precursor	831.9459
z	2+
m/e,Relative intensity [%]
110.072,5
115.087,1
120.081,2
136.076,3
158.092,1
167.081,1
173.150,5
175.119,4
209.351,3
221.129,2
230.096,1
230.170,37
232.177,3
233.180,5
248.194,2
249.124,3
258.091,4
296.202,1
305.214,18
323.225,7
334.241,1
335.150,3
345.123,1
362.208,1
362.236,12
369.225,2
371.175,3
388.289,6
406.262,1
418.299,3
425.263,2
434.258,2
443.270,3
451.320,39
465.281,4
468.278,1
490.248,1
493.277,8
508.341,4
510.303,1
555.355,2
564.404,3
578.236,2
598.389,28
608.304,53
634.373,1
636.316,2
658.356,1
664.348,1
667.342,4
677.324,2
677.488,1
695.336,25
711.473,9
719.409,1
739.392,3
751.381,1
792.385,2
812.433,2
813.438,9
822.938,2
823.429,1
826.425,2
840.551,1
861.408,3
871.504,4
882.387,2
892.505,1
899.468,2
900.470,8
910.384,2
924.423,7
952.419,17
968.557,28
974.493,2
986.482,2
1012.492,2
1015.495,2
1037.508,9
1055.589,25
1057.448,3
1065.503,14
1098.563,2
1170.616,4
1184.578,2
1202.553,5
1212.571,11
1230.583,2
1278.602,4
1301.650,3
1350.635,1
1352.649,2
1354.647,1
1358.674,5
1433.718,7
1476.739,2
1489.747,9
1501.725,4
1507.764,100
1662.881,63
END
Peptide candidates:
  [TMTpro]-GMDSPC[Carbamidomethyl]IFK[TMTpro]: 0.99
Modifications: a TMTpro tag on the N-terminus, carbamidomethylation on C6 and a TMTpro tag on K9; Molecular formula: C61[13C]14H121N13[15N]4O20S2; Monoisotopic mass: 1661.8766 Da; Precursor mass error: +0.4 ppm; Bond coverage: 8 of 8; Protein: Dipeptidyl peptidase 1 (CTSC, A0A9F5MSA1); Residues: 327-335; Species: Python bivittatus
Ion assignments: y1 +K[TMTpro] at 451.32, y2 +F at 598.39, y3 +I at 711.47, y4 +C[Carbamidomethyl] at 871.50, y5 +P at 968.56, y6 +S at 1055.59, y7 +D at 1170.62, y8 +M at 1301.65, b1 +[TMTpro]-G at 362.24, b2 +M at 493.28, b3 +D at 608.30, b4 +S at 695.34, b5 +P at 792.39, b6 +C[Carbamidomethyl] at 952.42, b7 +I at 1065.50, b8 +F at 1212.57, b4-H2O at 677.32, a1 at 334.24, a2 at 465.28, a4 at 667.34, a6 at 924.42, a7 at 1037.51, a8 at 1184.58, p-H2O++ at 822.94, p-NH3++ at 823.43, p at 1662.88, internal PC[Carbamidomethyl]-CO at 230.10, internal PC[Carbamidomethyl] at 258.09, internal SPC[Carbamidomethyl] at 345.12, internal PC[Carbamidomethyl]I at 371.18, immonium F at 120.08, tag ion at 305.21

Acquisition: Taxon: Python bivittatus. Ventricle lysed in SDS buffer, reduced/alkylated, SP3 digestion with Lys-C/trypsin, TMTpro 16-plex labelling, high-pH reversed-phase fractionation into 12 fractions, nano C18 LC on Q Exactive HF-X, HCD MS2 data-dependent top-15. The digesting enzyme was trypsin. The experiment used Q Exactive HF-X as its mass spectrometer. Multiply charged fragments may be listed at their singly charged m/z, since the data were charge-deconvoluted.